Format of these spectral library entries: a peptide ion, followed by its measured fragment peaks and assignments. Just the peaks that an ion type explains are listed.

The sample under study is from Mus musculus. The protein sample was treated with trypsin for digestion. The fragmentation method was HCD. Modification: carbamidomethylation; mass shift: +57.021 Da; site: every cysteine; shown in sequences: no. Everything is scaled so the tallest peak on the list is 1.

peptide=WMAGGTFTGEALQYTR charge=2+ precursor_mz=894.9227
(159.09 : 1.000) = imm(W)
(290.13 : 0.884) = a2
(1471.71 : 0.783) = y14
(1038.52 : 0.749) = y9
(937.47 : 0.696) = y8
(318.13 : 0.575) = b2
(1185.59 : 0.535) = y10
(1400.68 : 0.516) = y13
(751.41 : 0.339) = y6
(136.08 : 0.293) = imm(Y)
(1343.66 : 0.243) = y12
(175.12 : 0.233) = y1
(120.08 : 0.227) = imm(F)
(439.23 : 0.224) = y3
(567.29 : 0.202) = y4
(680.37 : 0.191) = y5
(1286.64 : 0.187) = y11
(389.16 : 0.153) = b3
(216.10 : 0.146) = GGT internal
(880.45 : 0.138) = y7
(276.17 : 0.127) = y2
(242.15 : 0.123) = LQ internal
Certainty: very high